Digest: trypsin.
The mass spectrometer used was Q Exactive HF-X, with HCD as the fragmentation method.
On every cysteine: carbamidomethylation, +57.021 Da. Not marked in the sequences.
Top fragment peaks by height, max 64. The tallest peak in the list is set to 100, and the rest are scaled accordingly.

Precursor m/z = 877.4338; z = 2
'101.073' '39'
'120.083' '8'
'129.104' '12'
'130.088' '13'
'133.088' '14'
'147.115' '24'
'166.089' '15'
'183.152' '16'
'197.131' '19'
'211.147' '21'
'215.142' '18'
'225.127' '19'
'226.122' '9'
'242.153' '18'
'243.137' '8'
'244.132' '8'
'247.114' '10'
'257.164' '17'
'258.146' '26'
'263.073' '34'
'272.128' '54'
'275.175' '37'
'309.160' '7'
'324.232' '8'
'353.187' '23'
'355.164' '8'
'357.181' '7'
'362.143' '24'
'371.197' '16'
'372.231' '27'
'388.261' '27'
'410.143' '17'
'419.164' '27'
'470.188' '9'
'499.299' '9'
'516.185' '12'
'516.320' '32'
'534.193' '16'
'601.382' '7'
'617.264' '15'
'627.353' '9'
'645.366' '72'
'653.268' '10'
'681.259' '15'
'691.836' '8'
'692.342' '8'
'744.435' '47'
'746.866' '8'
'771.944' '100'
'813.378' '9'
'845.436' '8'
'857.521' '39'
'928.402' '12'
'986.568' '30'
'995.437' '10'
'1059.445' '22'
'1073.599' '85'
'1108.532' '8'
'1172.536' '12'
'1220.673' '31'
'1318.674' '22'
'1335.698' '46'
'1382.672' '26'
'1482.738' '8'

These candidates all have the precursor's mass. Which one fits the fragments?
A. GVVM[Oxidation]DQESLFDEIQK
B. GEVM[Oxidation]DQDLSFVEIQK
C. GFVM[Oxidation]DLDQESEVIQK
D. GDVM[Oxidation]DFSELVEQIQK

The answer is GDVM[Oxidation]DFSELVEQIQK, option D. Matching the b and y ions to the spectrum gives 4 for A, 3 for B, 3 for C and 16 for D.

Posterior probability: 99%
Explained peaks: Q immonium at 101.073; F immonium at 120.083; y1-H2O at 129.104; y1-NH3 at 130.088; y1 at 147.115; internal-EL-CO at 215.142; internal-EL-H2O at 225.127; internal-QI at 242.153; internal-EL at 243.137; a3 at 244.132; internal-VM[Oxidation] at 247.114; y2-H2O at 257.164; y2-NH3 at 258.146; internal-M[Oxidation]D at 263.073; b3 at 272.128; y2 at 275.175; internal-EQI-H2O at 353.187; b4-CH4SO at 355.164; internal-VEQ at 357.181; internal-DVM[Oxidation] at 362.143; internal-EQI at 371.197; y3 at 388.261; internal-M[Oxidation]DF at 410.143; b4 at 419.164; y4-NH3 at 499.299; b5-H2O at 516.185; y4 at 516.320; b5 at 534.193; b6-CH4SO at 617.264; y5-H2O at 627.353; y5 at 645.366; a6 at 653.268; b6 at 681.259; y6 at 744.435; p-CH4SO(2+) at 845.436; y7 at 857.521; y8 at 986.568; y9 at 1073.599; y10 at 1220.673; y11-NH3 at 1318.674; y11 at 1335.698; y12 at 1482.738